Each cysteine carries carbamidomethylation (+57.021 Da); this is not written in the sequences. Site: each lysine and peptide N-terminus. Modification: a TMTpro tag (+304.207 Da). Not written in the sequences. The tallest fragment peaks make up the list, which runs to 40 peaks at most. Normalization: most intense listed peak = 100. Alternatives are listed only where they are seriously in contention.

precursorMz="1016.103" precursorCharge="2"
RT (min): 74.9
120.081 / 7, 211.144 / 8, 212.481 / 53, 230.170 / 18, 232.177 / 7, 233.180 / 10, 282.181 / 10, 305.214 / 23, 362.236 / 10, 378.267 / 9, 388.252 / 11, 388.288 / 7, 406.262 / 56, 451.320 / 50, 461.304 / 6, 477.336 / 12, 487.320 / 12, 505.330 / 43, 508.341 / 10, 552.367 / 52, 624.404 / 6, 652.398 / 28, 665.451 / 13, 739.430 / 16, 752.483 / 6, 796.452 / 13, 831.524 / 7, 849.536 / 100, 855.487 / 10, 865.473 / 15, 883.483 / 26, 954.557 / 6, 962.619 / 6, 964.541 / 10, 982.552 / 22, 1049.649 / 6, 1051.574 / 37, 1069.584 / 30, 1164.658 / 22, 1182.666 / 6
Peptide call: TVFSGSVSIPSITK
Probability: 0.99
Alternative assignments: none in contention
Matched intensity: 82% | Bond coverage: 13 of 13 | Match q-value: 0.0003 | Neutral mass: 2030.191 Da
Peak assignments:
mz,ion
120.081,Imm-F
211.144,int IP
305.214,whole tag
378.267,a1
406.262,b1
451.320,y1
477.336,a2
487.320,b2-18
505.330,b2
552.367,y2
624.404,a3
652.398,b3
665.451,y3
739.430,b4
752.483,y4
796.452,b5
831.524,y5-18
849.536,y5
855.487,a6
865.473,b6-18
883.483,b6
954.557,a7
962.619,y6
964.541,b7-18
982.552,b7
1049.649,y7
1051.574,b8-18
1069.584,b8
1164.658,b9-18
1182.666,b9

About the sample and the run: Sample organism: Rattus norvegicus. Recorded for this sample: material: whole brain. Proteolysis: trypsin. Measured on Orbitrap Fusion (HCD).